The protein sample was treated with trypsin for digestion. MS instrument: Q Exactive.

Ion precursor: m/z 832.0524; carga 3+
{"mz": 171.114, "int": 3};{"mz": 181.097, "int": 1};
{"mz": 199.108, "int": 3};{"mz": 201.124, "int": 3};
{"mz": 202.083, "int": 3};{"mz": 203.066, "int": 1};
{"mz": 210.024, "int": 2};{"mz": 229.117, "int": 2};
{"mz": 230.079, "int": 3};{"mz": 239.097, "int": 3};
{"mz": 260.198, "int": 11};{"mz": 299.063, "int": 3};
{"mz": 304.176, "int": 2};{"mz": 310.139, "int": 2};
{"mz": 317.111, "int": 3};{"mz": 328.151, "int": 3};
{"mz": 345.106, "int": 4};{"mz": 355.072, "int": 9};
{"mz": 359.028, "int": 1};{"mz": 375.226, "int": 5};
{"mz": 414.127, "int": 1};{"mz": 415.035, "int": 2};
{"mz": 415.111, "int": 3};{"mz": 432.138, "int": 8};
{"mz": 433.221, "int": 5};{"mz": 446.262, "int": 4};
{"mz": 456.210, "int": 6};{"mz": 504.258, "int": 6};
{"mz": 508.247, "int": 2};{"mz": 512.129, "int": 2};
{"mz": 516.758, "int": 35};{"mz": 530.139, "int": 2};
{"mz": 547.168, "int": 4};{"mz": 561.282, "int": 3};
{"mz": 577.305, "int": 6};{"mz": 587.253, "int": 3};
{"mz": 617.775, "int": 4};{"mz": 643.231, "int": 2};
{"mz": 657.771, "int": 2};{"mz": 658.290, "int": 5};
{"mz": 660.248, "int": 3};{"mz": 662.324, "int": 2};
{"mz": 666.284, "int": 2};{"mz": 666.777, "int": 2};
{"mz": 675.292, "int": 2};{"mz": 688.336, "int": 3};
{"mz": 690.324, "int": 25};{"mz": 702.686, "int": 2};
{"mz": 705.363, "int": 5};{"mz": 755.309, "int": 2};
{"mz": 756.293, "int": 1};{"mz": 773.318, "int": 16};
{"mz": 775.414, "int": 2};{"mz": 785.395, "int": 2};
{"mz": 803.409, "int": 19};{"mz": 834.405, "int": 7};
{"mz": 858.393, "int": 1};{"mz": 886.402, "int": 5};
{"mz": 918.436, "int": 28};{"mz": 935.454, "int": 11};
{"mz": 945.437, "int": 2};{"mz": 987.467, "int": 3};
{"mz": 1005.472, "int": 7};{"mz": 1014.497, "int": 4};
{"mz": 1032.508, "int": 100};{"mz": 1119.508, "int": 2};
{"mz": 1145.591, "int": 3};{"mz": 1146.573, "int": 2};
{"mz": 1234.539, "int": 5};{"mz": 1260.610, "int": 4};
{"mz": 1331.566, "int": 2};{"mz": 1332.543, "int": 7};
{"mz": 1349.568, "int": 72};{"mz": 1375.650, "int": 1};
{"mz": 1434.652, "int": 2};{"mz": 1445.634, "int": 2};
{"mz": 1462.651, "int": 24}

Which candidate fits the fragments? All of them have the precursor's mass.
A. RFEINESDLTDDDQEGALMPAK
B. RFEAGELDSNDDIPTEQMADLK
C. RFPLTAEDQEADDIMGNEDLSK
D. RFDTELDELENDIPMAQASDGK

Candidate B.

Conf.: 99%
Annotation:
mz,ion
260.198,y2
375.226,y3
446.262,y4
577.305,y5
705.363,y6
834.405,y7
935.454,y8
1032.508,y9
516.758,y9++
1145.591,y10
1260.610,y11
1375.650,y12
304.176,b2
433.221,b3
504.258,b4
561.282,b5
690.324,b6
803.409,b7
918.436,b8
1005.472,b9
1119.508,b10
1234.539,b11
617.775,b11++
1349.568,b12
675.292,b12++
1462.651,b13
1014.497,y9-H2O
508.247,y9-NH3++
785.395,b7-H2O
987.467,b9-H2O
1331.566,b12-H2O
1332.543,b12-NH3
666.284,b12-H2O++
666.777,b12-NH3++
1445.634,b13-NH3
886.402,b16-H2O++
775.414,a7
1434.652,a13
171.114,internal PT-CO
181.097,internal PT-H2O
199.108,internal PT
201.124,internal LD-CO
202.083,internal SN
203.066,internal DS
229.117,internal LD
230.079,internal ND
310.139,internal PTE-H2O
317.111,internal DSN
328.151,internal PTE
345.106,internal NDD
432.138,internal DSND
456.210,internal PTEQ
587.253,internal PTEQM
658.290,internal PTEQMA